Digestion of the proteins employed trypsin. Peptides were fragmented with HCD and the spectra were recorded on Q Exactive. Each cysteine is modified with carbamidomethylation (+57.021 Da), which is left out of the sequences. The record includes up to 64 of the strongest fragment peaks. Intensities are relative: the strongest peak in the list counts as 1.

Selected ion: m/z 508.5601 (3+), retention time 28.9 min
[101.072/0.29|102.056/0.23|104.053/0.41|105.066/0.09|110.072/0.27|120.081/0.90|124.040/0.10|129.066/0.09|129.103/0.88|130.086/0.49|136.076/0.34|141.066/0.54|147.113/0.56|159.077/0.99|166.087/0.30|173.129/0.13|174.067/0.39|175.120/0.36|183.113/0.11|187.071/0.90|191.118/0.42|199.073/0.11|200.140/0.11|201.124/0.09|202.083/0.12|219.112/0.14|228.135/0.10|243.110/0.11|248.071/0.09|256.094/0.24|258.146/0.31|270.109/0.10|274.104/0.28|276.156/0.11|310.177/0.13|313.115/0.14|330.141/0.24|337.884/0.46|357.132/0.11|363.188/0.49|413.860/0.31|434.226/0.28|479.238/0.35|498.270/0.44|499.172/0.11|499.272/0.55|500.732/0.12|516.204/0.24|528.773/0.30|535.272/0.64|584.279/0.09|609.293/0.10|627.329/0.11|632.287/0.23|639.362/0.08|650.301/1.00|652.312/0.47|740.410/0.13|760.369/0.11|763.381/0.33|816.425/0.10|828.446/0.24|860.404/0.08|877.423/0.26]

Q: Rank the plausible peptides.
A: GESNQMNLDTASEK, probability 0.99

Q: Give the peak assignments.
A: 101.072 [imm(Q)], 102.056 [imm(E)], 104.053 [imm(M)], 129.103 [y_1-H2O], 130.086 [y_1-NH3], 147.113 [y_1], 159.077 [a_2], 187.071 [b_2], 200.140 [internal-NL-CO], 202.083 [internal-SN], 228.135 [internal-NL], 243.110 [internal-NQ], 256.094 [b_3-H2O], 258.146 [y_2-H2O], 274.104 [b_3], 276.156 [y_2], 330.141 [internal-SNQ], 363.188 [y_3], 434.226 [y_4], 499.172 [b_5-NH3], 516.204 [b_5], 535.272 [y_5], 632.287 [y_6-H2O], 650.301 [y_6], 763.381 [y_7], 860.404 [y_8-NH3], 877.423 [y_8]

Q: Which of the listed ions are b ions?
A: b2, b3 and b5.

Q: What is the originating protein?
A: E3 ubiquitin-protein ligase RING2 (RNF2, Q99496), residues 276 to 289.